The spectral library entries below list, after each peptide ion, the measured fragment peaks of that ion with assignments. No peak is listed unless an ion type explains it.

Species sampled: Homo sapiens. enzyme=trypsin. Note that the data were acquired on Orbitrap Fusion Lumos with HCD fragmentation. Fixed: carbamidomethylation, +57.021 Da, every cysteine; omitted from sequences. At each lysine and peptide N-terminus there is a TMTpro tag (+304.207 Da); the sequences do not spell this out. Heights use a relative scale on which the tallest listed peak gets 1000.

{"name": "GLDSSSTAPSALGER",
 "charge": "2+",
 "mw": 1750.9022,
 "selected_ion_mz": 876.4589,
 "peaks": [[175.119, 280, "y1"], [305.214, 58, "cleaved tag"], [362.236, 119, "b1"], [457.242, 48, "y4-NH3"], [474.266, 49, "y4"], [475.321, 43, "b2"], [590.347, 443, "b3"], [677.378, 62, "b4"], [712.362, 102, "y7-NH3"], [729.388, 255, "y7"], [764.414, 58, "b5"], [800.426, 105, "y8"], [851.440, 80, "b6"], [867.453, 263, "p-H2O++"], [901.474, 86, "y9"], [934.479, 66, "b7-H2O"], [952.491, 143, "b7"], [988.502, 135, "y10"], [1005.514, 127, "b8-H2O"], [1023.527, 273, "b8"], [1075.534, 90, "y11"], [1144.567, 49, "y12-H2O"], [1162.568, 1000, "y12"], [1277.596, 204, "y13"], [1390.682, 100, "y14"]]}
Confidence in the match: 0.99

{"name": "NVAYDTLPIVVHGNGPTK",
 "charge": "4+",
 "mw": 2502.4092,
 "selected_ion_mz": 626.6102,
 "peaks": [[110.071, 70, "immonium H"], [136.076, 440, "immonium Y"], [183.149, 192, "int LP-CO"], [195.088, 32, "int HG"], [199.071, 48, "int DT-H2O"], [211.144, 158, "int LP"], [217.082, 53, "int DT"], [237.135, 44, "int VH"], [279.098, 153, "int YD"], [305.214, 33, "cleaved tag"], [310.213, 258, "int PIV"], [350.135, 32, "int AYD"], [362.135, 170, "int YDT-H2O"], [380.145, 47, "int YDT"], [409.281, 93, "int PIVV"], [419.258, 220, "b1"], [451.320, 112, "y1"], [474.951, 36, "y11+++"], [475.286, 54, "y11+++ isotope"], [490.331, 60, "a2"], [499.275, 43, "y7-NH3++"], [507.787, 290, "y7++"], [518.326, 569, "b2"], [546.340, 98, "int PIVVH"], [552.369, 57, "y2"], [557.321, 113, "y8++"], [561.368, 46, "a3"], [589.363, 1000, "b3"], [598.345, 31, "y9-NH3++"], [603.361, 33, "int PIVVHG"], [606.855, 130, "y9++"], [649.421, 141, "y3"], [663.397, 52, "y10++"], [702.918, 47, "y11-H2O++"], [703.413, 107, "y11-NH3++"], [706.442, 180, "y4"], [711.923, 599, "y11++"], [752.426, 197, "b4"], [820.485, 104, "y5"], [860.481, 39, "y6-NH3"], [867.453, 298, "b5"], [876.503, 33, "y14++"], [877.506, 367, "y6"], [950.490, 305, "b6-H2O"], [968.500, 234, "b6"], [1014.564, 217, "y7"], [1081.583, 32, "b7"], [1113.633, 58, "y8"]]}
Confidence in the match: 0.99

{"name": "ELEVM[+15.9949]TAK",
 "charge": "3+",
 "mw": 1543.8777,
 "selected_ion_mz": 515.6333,
 "peaks": [[231.080, 66, "int M[+15.9949]T-H2O"], [249.090, 44, "int M[+15.9949]T"], [305.214, 52, "cleaved tag"], [376.719, 74, "y4-H2O++"], [434.257, 203, "b1"], [451.320, 545, "y1"], [522.358, 405, "y2"], [547.342, 275, "b2"], [623.405, 355, "y3"], [648.389, 88, "a3"], [676.384, 1000, "b3"], [706.442, 50, "y4-CH4SO"], [747.458, 54, "a4"], [752.430, 30, "y4-H2O"], [757.442, 72, "b4-H2O"], [775.452, 434, "b4"]]}
Confidence in the match: 0.99

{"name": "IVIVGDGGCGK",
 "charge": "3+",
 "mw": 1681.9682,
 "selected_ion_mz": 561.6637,
 "peaks": [[115.050, 17, "int GG"], [145.061, 14, "int GD-CO"], [157.097, 17, "int VG"], [173.056, 33, "int GD"], [190.064, 20, "int GC-CO"], [218.059, 45, "int GC"], [226.163, 22, "y1++"], [230.077, 45, "int GDG"], [272.124, 60, "int VGD"], [275.081, 29, "int GGC"], [287.098, 28, "int GDGG"], [305.214, 83, "cleaved tag"], [329.145, 27, "int VGDG"], [334.690, 158, "y3++"], [390.304, 73, "a1"], [418.299, 292, "b1"], [451.320, 219, "y1"], [489.372, 24, "a2"], [508.342, 969, "y2"], [517.367, 720, "b2"], [602.456, 57, "a3"], [630.451, 1000, "b3"], [668.373, 195, "y3"], [701.525, 22, "a4"], [725.394, 96, "y4"], [729.520, 300, "b4"], [782.415, 81, "y5"], [786.541, 71, "b5"], [897.442, 27, "y6"], [901.568, 99, "b6"], [936.453, 35, "y7-H2O"], [954.463, 98, "y7"], [958.589, 45, "b7"], [997.600, 35, "b8-H2O"], [1015.611, 78, "b8"]]}
Confidence in the match: 0.99

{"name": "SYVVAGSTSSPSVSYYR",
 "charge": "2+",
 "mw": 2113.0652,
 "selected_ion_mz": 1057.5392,
 "peaks": [[175.119, 125, "y1"], [305.214, 117, "cleaved tag"], [364.253, 52, "a1"], [392.246, 508, "b1"], [527.315, 151, "a2"], [537.301, 61, "b2-H2O"], [555.310, 496, "b2"], [588.277, 119, "y4"], [626.384, 250, "a3"], [654.378, 958, "b3"], [725.450, 98, "a4"], [753.447, 676, "b4"], [824.484, 293, "b5"], [854.407, 75, "y7-NH3"], [871.430, 306, "y7"], [881.506, 127, "b6"], [958.464, 135, "y8"], [968.539, 125, "b7"], [1045.493, 157, "y9"], [1048.532, 245, "p-H2O++"], [1069.579, 52, "b8"], [1146.540, 177, "y10"], [1225.636, 121, "b10-H2O"], [1233.571, 151, "y11"], [1243.648, 96, "b10"], [1290.596, 590, "y12"], [1361.632, 1000, "y13"], [1443.684, 70, "y14-NH3"], [1460.700, 885, "y14"], [1559.770, 288, "y15"], [1722.833, 325, "y16"]]}
Confidence in the match: 0.99